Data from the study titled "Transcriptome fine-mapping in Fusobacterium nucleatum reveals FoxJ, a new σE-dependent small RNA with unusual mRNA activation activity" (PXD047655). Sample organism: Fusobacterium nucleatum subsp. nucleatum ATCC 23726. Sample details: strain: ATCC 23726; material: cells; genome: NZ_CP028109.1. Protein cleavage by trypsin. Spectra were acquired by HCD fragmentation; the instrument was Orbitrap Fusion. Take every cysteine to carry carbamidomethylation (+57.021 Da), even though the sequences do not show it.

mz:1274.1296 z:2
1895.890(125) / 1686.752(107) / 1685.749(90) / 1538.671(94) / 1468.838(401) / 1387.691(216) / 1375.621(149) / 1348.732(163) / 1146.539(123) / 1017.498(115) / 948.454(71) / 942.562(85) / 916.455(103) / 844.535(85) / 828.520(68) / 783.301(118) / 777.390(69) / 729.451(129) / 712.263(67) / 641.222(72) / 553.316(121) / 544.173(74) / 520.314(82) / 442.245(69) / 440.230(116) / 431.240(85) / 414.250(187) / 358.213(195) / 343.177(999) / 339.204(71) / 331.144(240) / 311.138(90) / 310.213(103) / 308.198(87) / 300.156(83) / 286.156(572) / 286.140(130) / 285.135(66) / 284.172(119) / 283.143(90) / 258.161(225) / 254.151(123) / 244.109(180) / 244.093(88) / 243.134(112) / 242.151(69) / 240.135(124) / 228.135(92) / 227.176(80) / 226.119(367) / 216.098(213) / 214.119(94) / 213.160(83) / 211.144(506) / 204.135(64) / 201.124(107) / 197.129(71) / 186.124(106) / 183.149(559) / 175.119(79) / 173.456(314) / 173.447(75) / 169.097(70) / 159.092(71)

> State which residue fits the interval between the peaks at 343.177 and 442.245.
gap=99.068; residue=valine (V); residue mass=99.068

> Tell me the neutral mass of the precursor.
The m/z less the proton mass (1.00728), all multiplied by 2, is 2546.245 Da.

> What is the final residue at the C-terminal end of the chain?
Lysine (K)

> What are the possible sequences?
VWGVPIPIFYNDETNEEIFHK
Match confidence: very high

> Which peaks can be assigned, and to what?
159.092 = imm. W, 254.151 = internal GVP, 258.161 = a2, 284.172 = y2, 286.156 = b2, 308.198 = internal PIP, 310.213 = internal VPI, 343.177 = b3, 358.213 = internal PIF, 414.250 = a4, 431.240 = y3, 440.230 = internal WGVP, 442.245 = b4, 916.455 = y7, 948.454 = y15^2+, 1017.498 = y8, 1146.539 = y9, 1375.621 = y11, 1538.671 = y12, 1685.749 = y13, 1686.752 = y13 isotope, 1895.890 = y15

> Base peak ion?
The identity of the m/z 343.177 peak is b3: the first 3 residues (VWG), charge 1+.

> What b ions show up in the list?
b2, b3 and b4.